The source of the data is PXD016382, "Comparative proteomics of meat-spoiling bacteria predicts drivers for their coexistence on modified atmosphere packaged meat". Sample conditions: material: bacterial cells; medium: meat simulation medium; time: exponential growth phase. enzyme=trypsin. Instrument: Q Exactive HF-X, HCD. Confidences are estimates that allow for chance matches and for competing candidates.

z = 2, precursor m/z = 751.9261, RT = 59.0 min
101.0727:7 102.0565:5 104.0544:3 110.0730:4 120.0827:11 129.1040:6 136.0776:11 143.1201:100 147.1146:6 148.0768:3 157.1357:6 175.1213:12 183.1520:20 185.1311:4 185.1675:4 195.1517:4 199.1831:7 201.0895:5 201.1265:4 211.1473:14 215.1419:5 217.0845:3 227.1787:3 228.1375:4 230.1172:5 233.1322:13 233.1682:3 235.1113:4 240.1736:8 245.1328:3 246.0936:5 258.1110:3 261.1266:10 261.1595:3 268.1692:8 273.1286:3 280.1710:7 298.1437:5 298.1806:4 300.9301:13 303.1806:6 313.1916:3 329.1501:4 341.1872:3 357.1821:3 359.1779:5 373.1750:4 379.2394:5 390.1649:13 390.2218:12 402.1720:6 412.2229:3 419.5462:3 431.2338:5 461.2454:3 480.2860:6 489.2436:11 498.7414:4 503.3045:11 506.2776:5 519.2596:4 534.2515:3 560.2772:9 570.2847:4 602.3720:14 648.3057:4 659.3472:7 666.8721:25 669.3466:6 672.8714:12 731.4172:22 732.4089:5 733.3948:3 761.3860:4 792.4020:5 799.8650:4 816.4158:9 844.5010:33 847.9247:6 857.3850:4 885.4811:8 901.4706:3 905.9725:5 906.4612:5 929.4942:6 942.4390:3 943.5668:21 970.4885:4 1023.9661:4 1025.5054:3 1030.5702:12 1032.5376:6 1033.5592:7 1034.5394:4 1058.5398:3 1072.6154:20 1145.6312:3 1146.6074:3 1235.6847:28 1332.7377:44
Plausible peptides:
1. (cam)-IPYEVLEVISQR: 90%
Precursor error: +15.7 ppm | Cleavages seen: 11 of 11 | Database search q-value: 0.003 | Taxon: Brochothrix thermosphacta | Observed mass: 1501.838 Da | Stretches of unproven order: none
Annotated peaks: 175.12 -> y1 | 303.18 -> y2 | 390.22 -> y3 | 503.30 -> y4 | 602.37 -> y5 | 731.42 -> y6 | 844.50 -> y7 | 943.57 -> y8 | 1072.62 -> y9 | 1235.68 -> y10 | 1332.74 -> y11 | 666.87 -> y11^2 | 268.17 -> b2 | 431.23 -> b3 | 560.28 -> b4 | 659.35 -> b5 | 901.47 -> b7 | 143.12 -> a1 | 240.17 -> a2 | 201.13 -> int. IS | 233.13 -> int. PY-CO | 261.13 -> int. PY | 489.24 -> int. PYEV | 101.07 -> Imm-Q | 102.06 -> Imm-E | 136.08 -> Imm-Y